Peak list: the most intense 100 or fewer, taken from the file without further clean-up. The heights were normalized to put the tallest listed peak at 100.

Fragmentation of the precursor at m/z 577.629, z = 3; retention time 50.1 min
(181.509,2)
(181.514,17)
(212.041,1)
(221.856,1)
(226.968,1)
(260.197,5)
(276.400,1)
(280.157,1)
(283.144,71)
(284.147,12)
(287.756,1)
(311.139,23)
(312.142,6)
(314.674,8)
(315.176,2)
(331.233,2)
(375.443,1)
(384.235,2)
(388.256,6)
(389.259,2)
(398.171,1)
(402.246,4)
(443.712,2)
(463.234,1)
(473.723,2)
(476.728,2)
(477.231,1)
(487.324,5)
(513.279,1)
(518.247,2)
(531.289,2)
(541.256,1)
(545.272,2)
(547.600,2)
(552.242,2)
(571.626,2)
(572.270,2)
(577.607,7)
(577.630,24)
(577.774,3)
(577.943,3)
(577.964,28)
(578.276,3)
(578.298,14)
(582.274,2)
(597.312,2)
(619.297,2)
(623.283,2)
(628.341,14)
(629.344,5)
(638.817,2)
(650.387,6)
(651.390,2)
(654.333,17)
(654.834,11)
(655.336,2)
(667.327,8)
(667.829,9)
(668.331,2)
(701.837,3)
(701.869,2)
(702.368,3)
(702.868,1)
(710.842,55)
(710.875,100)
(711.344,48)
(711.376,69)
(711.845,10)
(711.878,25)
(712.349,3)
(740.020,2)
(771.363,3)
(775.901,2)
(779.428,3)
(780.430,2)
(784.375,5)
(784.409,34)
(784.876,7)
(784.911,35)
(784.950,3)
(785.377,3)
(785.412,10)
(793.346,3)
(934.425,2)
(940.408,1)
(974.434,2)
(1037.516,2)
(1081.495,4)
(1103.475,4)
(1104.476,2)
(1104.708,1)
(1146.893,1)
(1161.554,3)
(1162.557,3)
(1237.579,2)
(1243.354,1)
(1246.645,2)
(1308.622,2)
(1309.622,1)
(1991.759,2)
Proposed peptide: YFLNREEEYVGALK [0.99]
Formula: C80H119N19O24
Monoisotopic mass: 1729.8675 Da
Intensity explained: 67%
Bond coverage: 11 of 13
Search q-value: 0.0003
Source protein: Acyl-coenzyme A oxidase (CHLRE_16g689050v5, A0A2K3CU56)
Position in protein: 81-94
Species: Chlamydomonas reinhardtii
Neutral mass: 1729.865 Da
Order taken from the database: L13-K14
Peak identities:
- y12(2+), 710.875
- a2, 283.144
- y12(2+) iso1, 711.376
- y13(2+) iso1, 784.911
- y13(2+), 784.409
- precursor(3+) iso1, 577.964
- y12(2+) iso2, 711.878
- precursor(3+), 577.630
- b2, 311.139
- y11(2+), 654.333
- precursor(3+) iso2, 578.298
- a2 iso1, 284.147
- y11(2+) iso1, 654.834
- y13(2+) iso2, 785.412
- b13-NH3(2+) iso1, 784.876
- y4, 388.256
- y6, 650.387
- b2 iso1, 312.142
- b13-NH3(2+), 784.375
- y2, 260.197
- y5, 487.324
- b8, 1081.495
- y7, 779.428
- y12-NH3(2+), 702.368
- b13-NH3(2+) iso2, 785.377
- y6 iso1, 651.390
- y3, 331.233
- y11(2+) iso2, 655.336
- y13-NH3(2+), 775.901
- y12-H2O(2+), 701.869
- precursor-H2O(3+), 571.626
- b7(2+), 476.728
- int(LNR), 384.235
- y9, 1037.516
- y10(2+), 597.312
- y7 iso1, 780.430
- y4 iso1, 389.259
- y12-NH3(2+) iso1, 702.868
- b7(2+) iso1, 477.231
- int(LNRE), 513.279
- b8(2+), 541.256

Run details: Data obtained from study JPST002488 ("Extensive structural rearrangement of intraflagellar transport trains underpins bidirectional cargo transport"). Derived from Chlamydomonas reinhardtii. Sample details: strain: CC-4422 (dhc1b-3, mt+); genotype: dhc1b-3 temperature-sensitive dynein-2 heavy chain mutant; material: cilia; treatment: 34 °C for 10 hours, in situ DSSO cross-linking; medium: Tris-acetate-phosphate (TAP); extract: DSSO cross-linked peptides, size exclusion chromatography fraction; fraction: SEC B12. Cleaved with trypsin. The instrument was Orbitrap Eclipse.